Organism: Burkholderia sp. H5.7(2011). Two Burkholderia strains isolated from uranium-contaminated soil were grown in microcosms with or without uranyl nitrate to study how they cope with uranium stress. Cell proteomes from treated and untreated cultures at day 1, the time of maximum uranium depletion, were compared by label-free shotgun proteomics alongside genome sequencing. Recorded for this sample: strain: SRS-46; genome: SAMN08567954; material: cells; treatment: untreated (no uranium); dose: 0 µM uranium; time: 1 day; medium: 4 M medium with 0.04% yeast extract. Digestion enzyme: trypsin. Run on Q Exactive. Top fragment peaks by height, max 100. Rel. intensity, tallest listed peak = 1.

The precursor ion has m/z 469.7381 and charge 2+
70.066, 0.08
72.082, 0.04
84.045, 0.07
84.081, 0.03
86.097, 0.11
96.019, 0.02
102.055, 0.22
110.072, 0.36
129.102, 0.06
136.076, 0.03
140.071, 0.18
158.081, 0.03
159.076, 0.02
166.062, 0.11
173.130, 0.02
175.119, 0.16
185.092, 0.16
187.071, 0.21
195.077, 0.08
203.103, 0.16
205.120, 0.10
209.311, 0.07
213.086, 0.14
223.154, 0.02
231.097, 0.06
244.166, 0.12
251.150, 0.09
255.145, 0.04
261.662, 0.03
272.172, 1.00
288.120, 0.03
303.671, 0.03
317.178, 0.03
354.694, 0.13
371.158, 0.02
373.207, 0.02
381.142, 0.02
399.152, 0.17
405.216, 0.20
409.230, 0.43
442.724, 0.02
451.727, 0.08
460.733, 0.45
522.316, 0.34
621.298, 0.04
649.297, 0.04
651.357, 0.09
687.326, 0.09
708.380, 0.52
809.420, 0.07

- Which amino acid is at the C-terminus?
  R = arginine.

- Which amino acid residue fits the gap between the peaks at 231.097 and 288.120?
  The gap amounts to 57.023; the matching residue is glycine (G) at residue mass 57.021.

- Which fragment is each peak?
  y(1) at 175.12 | y(2) at 272.17 | y(3) at 409.23 | y(4) at 522.32 | y(4)++ at 261.66 | y(5) at 651.36 | y(6) at 708.38 | y(6)++ at 354.69 | y(7) at 809.42 | y(7)++ at 405.22 | b(2) at 231.10 | b(3) at 288.12 | y(2)-NH3 at 255.15 | y(5)-H2O++ at 317.18 | b(2)-H2O at 213.09 | b(4)-H2O at 399.15 | b(6)-H2O at 649.30 | a(1) at 102.06 | a(2) at 203.10 | precursor-H2O++ at 460.73 | internal TG at 159.08 | internal GE at 187.07 | internal LH-CO at 223.15 | internal LH at 251.15 | Imm-P at 70.07 | Imm-E-H2O at 84.05 | Imm-L/I at 86.10 | Imm-H at 110.07

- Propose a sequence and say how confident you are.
  ETGELHPR
Confidence in the match: confident

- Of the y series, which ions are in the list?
  y1, y2, y3, y4, y5, y6 and y7.

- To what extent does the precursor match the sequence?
  The computed m/z is 469.7381; the error is therefore -0.1 ppm.

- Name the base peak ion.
  m/z 272.172 corresponds to y(2), i.e. the last 2 residues (PR), charge 1+.